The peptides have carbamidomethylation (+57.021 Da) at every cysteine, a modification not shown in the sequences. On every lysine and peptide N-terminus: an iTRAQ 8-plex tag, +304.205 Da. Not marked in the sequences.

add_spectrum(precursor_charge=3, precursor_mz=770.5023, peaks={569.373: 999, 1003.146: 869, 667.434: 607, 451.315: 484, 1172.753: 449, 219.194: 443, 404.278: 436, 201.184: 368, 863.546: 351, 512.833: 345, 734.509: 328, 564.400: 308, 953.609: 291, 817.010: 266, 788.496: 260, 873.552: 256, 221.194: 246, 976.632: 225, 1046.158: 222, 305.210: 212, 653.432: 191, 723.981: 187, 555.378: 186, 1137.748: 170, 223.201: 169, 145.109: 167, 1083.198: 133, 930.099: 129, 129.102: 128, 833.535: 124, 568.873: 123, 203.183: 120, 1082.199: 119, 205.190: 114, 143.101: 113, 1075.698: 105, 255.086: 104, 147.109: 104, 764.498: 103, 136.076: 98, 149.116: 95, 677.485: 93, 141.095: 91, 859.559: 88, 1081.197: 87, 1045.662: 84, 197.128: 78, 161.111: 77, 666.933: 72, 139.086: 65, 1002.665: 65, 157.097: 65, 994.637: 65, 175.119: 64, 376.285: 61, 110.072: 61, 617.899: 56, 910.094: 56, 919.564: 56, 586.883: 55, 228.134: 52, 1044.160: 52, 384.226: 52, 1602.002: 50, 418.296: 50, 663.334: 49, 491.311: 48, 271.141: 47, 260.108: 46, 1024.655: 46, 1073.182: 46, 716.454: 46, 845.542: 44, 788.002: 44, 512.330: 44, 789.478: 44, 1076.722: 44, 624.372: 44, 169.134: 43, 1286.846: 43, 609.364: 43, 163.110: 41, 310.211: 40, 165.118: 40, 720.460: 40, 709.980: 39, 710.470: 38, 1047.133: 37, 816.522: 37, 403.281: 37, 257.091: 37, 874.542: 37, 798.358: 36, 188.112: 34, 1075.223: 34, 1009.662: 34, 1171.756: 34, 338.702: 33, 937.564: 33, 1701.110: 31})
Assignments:
  451.315 y1 +K
  564.400 y2 +L
  677.485 y3 +L
  734.509 y4 +G
  863.546 y5 +E
  976.632 y6 +I
  1075.698 y7 +V
  1172.753 y8 +P
  586.883 y8 2+
  859.559 y10 2+ +KL
  910.094 y11 2+ +T
  953.609 y12 2+ +S
  404.278 b1 +V
  491.311 b2 +S
  1024.655 b4 +TK
  512.833 b4 2+
  1137.748 b5 +L
  569.373 b5 2+
  617.899 b6 2+ +P
  667.434 b7 2+ +V
  723.981 b8 2+ +I
  788.496 b9 2+ +E
  817.010 b10 2+ +G
  873.552 b11 2+ +L
  930.099 b12 2+ +L
  845.542 y5-H2O
  1701.110 y10-NH3
  376.285 a1
  764.498 precursor-H2O 3+
  169.134 internal PV-CO
  197.128 internal PV
  310.211 internal LPV
  305.210 intact tag
ID: VSTKLPVIEGLLK [almost certain, 99%]
PTMs: only the fixed ones | Formula: C86[13C]21H189N24[15N]3O27 | Theoretical neutral mass: 2308.4862 Da | Explained intensity: 53% | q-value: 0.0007 | Protein: Phosphoglycerate kinase (PTTT1_LOCUS21198, A0A8J9S5R0) | Location: 230-242 | Order not fixed by the main ion series: none

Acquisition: The sample material stems from Phaeodactylum tricornutum. Conditions of this sample: material: cells. Proteins were cut into peptides with trypsin. Which instrument? LTQ Orbitrap Velos.